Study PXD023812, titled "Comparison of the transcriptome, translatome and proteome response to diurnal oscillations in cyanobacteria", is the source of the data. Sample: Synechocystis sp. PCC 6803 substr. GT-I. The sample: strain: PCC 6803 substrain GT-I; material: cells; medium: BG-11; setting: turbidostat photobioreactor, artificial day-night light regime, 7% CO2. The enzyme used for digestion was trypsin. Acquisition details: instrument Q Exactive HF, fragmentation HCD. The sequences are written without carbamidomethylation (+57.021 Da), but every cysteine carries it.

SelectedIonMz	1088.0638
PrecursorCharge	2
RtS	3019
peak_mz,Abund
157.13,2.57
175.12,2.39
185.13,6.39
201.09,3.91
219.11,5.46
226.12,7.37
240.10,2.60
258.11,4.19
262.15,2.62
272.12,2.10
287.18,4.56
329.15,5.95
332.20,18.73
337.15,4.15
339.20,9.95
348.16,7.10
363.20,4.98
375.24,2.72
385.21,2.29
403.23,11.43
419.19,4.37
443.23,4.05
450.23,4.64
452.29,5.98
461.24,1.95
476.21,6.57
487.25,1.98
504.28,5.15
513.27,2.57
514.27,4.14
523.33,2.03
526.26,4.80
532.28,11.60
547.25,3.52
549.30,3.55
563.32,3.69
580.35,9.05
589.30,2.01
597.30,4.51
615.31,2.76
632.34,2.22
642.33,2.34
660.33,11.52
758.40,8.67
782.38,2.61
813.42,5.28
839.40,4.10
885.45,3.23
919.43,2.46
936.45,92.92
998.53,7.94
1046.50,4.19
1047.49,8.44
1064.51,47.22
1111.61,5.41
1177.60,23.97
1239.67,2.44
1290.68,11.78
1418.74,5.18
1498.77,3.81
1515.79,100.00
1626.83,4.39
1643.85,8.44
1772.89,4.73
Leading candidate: no peptide assigned